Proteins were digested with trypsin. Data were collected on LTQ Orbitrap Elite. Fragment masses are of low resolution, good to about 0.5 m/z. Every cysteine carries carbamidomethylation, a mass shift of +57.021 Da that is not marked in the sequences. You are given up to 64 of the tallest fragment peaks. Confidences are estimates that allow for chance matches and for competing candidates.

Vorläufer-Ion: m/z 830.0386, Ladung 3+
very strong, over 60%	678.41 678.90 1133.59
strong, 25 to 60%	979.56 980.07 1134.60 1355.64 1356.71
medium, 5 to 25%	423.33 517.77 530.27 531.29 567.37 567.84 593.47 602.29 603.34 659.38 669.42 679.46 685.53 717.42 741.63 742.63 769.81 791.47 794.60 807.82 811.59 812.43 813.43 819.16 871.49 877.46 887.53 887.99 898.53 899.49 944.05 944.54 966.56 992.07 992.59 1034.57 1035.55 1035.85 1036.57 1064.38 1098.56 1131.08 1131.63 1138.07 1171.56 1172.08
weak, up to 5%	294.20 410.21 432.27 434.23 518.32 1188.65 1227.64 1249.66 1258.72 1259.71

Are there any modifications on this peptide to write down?
Yes, specifically oxidation on M11.

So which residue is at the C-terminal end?
Arginine, i.e. R.

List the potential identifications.
GYACGALNGDM[Oxidation]TQAMREQTIER
Confidence: 90%
Lower-ranked matches: GYACGALNGDMTQAM[Oxidation]REQTIER (5%)

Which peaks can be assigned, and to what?
b13^2 at 678.41; y9 at 1133.59; b13 at 1355.64; b13+i at 1356.71; b10 at 979.56; y9^2 at 567.37; y15^2 at 898.53; b13-H2O^2 at 669.42; y4 at 518.32; b4-H2O at 434.23; b12 at 1227.64

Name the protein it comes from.
ATP-dependent RNA helicase DeaD (deaD, A0A1E7YSS2), residues 270 to 291.